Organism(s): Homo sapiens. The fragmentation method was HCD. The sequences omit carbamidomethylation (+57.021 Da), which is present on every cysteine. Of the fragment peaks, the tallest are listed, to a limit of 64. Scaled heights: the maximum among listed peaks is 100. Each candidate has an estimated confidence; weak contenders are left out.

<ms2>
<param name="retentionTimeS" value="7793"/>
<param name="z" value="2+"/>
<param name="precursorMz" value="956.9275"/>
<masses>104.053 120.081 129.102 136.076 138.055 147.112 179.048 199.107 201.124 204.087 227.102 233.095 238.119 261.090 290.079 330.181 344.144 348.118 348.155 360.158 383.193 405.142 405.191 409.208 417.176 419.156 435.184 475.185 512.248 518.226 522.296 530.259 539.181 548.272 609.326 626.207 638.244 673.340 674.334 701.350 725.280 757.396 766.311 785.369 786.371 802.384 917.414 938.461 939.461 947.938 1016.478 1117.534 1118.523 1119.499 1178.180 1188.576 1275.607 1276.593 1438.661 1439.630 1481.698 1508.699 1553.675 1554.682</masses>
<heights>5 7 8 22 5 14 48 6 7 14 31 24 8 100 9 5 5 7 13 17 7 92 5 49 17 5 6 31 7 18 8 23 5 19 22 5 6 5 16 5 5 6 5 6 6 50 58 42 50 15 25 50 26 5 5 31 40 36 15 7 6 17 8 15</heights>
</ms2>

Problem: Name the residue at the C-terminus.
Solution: Cysteine, C.

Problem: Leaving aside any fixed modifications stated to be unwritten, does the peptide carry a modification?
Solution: No, there is none to report.

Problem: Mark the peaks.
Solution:
* 179.048 = y1 +C
* 405.142 = y3 +PE
* 518.226 = y4 +L
* 674.334 = y5 +R
* 802.384 = y6 +Q
* 917.414 = y7 +D
* 1016.478 = y8 +V
* 1117.534 = y9 +T
* 1188.576 = y10 +A
* 1275.607 = y11 +S
* 1438.661 = y12 +Y
* 1553.675 = y13 +D
* 261.090 = b2 +ME
* 360.158 = b3 +V
* 475.185 = b4 +D
* 638.244 = b5 +Y
* 725.280 = b6 +S
* 1508.699 = b13
* 290.079 = y2-H2O
* 785.369 = y6-NH3
* 233.095 = a2
* 199.107 = int PE-CO
* 201.124 = int TV
* 227.102 = int PE
* 344.144 = int EVD
* 104.053 = imm M
* 136.076 = imm Y
* 1554.682 = y13 isotope

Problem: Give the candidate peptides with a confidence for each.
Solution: MEVDYSATVDQRLPEC [0.99]

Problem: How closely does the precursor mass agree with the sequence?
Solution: The m/z should be 956.9244 in theory, so the error is +3.2 ppm.

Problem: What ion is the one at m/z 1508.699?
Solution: The annotation at m/z 1508.699 is b13, which stands for the first 13 residues (MEVDYSATVDQRL), charge 1+.

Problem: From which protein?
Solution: 26S proteasome non-ATPase regulatory subunit 12 (PSMD12, O00232), residues 16 to 31.